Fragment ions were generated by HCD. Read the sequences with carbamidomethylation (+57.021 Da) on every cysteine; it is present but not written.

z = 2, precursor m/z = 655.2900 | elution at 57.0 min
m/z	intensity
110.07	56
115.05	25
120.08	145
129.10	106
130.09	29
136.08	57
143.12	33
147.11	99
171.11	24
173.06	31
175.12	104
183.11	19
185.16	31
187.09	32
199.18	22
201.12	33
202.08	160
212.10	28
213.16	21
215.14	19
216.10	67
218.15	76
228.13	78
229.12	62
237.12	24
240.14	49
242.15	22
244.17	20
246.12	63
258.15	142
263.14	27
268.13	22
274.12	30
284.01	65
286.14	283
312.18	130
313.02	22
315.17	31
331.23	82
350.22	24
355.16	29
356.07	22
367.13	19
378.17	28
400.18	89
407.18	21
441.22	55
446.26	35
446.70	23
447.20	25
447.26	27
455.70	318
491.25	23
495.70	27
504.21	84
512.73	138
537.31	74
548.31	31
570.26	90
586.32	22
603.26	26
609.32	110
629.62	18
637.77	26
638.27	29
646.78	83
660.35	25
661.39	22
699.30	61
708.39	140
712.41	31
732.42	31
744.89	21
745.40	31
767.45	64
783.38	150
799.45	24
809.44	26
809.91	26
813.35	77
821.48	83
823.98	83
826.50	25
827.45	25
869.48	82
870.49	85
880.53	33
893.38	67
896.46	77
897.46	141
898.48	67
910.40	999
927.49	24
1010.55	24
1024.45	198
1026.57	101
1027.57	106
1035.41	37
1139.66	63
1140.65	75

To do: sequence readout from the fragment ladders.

From precursor m/z 655.2900 and charge 2+, the neutral mass comes to 1308.565 Da.

Series: y; read from: C-terminus; start: water plus a proton (19.018):
y1 175.12: +156.10 = R
y2 312.18: +137.06 = H
y3 441.22: +129.04 = E
y4 570.26: +129.04 = E
y5 699.30: +129.04 = E
y6 813.35: +114.05 = N
y7 910.40: +97.05 = P
y8 1024.45: +114.05 = N
Subtracting the last y ion from MH+: 285.12 = a gap, not read here

b series, N-terminal residue first, counted from a proton (1.007):
b2 173.06: +172.05 = a gap that fits D + G (order open)
b3 286.14: +113.08 = L/I
b4 400.18: +114.04 = N

So far the sequence reads <gap 172.05>LNPNEEEHR, with masses in place of the unread parts. Read L as L or I.

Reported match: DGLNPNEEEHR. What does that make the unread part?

172.05: DG, 172.048 by calculation
The peptide's calculated mass is 1308.569 Da.

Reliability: 99%
Fragment assignments: 110.07 = H immonium | 143.12 = GL-CO internal | 171.11 = GL internal | 173.06 = b2 | 175.12 = y1 | 212.10 = NP internal | 228.13 = LN internal | 258.15 = a3 | 268.13 = b3-H2O | 286.14 = b3 | 312.18 = y2 | 400.18 = b4 | 407.18 = y6²⁺ | 441.22 = y3 | 446.70 = y7-H2O²⁺ | 447.20 = y7-H2O²⁺ isotope | 455.70 = y7²⁺ | 504.21 = y8-NH3²⁺ | 512.73 = y8²⁺ | 570.26 = y4 | 646.78 = precursor-NH3²⁺ | 699.30 = y5 | 813.35 = y6 | 893.38 = y7-NH3 | 910.40 = y7 | 1024.45 = y8